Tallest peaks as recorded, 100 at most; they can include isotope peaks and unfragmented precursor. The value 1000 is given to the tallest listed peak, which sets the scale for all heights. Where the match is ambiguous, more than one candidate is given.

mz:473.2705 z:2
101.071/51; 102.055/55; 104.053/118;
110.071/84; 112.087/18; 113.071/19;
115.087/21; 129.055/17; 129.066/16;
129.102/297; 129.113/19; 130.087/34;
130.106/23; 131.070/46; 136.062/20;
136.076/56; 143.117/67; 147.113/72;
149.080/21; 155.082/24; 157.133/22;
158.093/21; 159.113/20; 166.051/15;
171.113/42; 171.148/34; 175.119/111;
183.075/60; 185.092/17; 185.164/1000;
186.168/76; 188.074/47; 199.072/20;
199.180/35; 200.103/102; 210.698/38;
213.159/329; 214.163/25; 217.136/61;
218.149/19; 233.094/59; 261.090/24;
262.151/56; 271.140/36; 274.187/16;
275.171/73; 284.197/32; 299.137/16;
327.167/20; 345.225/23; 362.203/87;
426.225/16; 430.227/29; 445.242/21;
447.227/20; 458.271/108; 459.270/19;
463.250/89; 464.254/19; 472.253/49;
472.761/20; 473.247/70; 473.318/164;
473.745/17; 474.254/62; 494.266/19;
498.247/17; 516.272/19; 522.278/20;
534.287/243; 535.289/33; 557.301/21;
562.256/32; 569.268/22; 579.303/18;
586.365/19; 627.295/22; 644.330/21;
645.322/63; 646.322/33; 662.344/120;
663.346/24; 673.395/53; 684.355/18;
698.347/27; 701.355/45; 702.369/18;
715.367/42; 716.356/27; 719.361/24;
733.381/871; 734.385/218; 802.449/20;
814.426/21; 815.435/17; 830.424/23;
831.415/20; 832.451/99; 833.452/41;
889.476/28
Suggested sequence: LVAQATSGAK - 99%
PTMs: none; Precursor error: -2.8 ppm; Intensity explained: 65%; Backbone bonds with an ion: 9 of 9; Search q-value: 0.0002; Protein: Spermatogenesis-associated protein 20 (Spata20, Q80YT5); Protein positions: 532-541; Species: Mus musculus; Stretches of unproven order: none
Assigned peaks: 147.113 y1; 218.149 y2; 275.171 y3; 362.203 y4; 463.250 y5; 534.287 y6; 662.344 y7; 733.381 y8; 832.451 y9; 213.159 b2; 284.197 b3; 129.102 y1-H2O; 130.087 y1-NH3; 445.242 y5-H2O; 516.272 y6-H2O; 644.330 y7-H2O; 645.322 y7-NH3; 715.367 y8-H2O; 716.356 y8-NH3; 185.164 a2; 129.066 int. GA; 143.117 int. VA-CO; 171.113 int. VA; 200.103 int. AQ; 271.140 int. AQA; 101.071 immonium Q; 130.106 y1-H2O isotope; 186.168 a2 isotope; 214.163 b2 isotope; 464.254 y5 isotope; 535.289 y6 isotope; 646.322 y7-NH3 isotope; 663.346 y7 isotope; 734.385 y8 isotope; 833.452 y9 isotope
Probable second peptide in the scan: MENGPSESKPVSR (3+, m/z 473.23): 175.119 y1; 261.090 b2; 262.151 y2; 458.271 y4; 586.365 y5; 673.395 y6; 889.476 y8

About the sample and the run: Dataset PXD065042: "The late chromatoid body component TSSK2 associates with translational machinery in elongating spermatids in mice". Organism(s): Mus musculus. Recorded for this sample: strain: C57BL/6; material: testis lysate; treatment: anti-TSSK2 immunoprecipitation; extract: co-immunoprecipitation on Protein G beads. Enzyme: trypsin. The instrument in this experiment was Q Exactive HF; ions were fragmented by HCD.